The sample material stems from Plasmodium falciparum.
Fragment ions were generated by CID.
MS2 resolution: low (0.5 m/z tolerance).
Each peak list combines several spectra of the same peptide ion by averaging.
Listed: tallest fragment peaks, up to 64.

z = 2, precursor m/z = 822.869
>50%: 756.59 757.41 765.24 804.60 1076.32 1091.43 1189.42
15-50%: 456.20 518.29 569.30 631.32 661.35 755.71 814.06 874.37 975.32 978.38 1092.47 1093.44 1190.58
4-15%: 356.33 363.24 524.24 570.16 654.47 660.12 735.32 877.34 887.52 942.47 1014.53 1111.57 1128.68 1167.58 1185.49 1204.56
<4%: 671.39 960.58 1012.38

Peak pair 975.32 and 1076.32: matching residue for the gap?
The gap comes to 101.00. The residue that fits is threonine (T), residue mass 101.05.

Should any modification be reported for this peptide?
Yes. To be listed: phosphorylation on S12 and oxidation on M13.

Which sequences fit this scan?
NNNIITTDQIGS(ph)M(ox)K
Posterior probability: 0.99

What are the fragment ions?
y3-H3PO4 = 363.24; b4 = 456.20; y4 = 518.29; b5 = 569.30; b5 M+1 = 570.16; y5 = 631.32; y12-H3PO4^2+ = 660.12; y6-H3PO4 = 661.35; p-H2O^2+ = 814.06; y7 = 874.37; y8-H3PO4 = 877.34; y8 = 975.32; y9-H3PO4 = 978.38; b9 = 1014.53; y9 = 1076.32; y10-H3PO4 = 1091.43; y10-H3PO4 M+1 = 1092.47; b11-NH3 = 1167.58; y10 = 1189.42; y10 M+1 = 1190.58; y11-H3PO4 = 1204.56

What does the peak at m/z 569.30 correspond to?
m/z 569.30 is identified as b5, representing the first 5 residues (NNNII), charge 1+.

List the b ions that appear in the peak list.
b4, b5 and b9.

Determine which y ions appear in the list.
y4, y5, y7, y8, y9 and y10.